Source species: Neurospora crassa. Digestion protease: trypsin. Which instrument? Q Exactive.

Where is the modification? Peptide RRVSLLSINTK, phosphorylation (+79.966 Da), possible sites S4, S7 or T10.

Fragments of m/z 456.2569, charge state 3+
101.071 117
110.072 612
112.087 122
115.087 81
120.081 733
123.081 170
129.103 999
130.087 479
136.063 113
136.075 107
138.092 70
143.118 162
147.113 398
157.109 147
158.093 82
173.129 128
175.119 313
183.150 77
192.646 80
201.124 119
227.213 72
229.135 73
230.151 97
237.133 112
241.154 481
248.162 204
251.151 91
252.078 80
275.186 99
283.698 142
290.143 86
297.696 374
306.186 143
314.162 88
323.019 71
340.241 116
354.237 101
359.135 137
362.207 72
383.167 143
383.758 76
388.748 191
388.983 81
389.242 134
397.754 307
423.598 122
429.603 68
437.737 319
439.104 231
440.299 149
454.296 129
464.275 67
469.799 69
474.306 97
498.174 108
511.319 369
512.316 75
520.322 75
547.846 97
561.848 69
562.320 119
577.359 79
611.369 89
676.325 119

The site that agrees with b4^2+ at 290.143 and y5 at 562.320 is S4 and not S7. y2 at 248.162, b4^2+ at 290.143 and y5 at 562.320 can be explained by S4 but not by T10. Site = S4; peptide = RRVS(+79.97)LLSINTK.

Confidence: very high, 99%
Labelled peaks:
129.103 y1-18
241.154 b4-98^2+
130.087 y1-17
147.113 y1
297.696 b5-98^2+
511.319 b9-98^2+
437.737 b7-18^2+
397.754 b7-98^2+
248.162 y2
157.109 b2^2+
454.296 b8-98^2+
112.087 imm R-17
423.598 p-98^3+
562.320 y5
354.237 b6-98^2+
230.151 y2-18
290.143 b4^2+
362.207 y3
561.848 b10-98^2+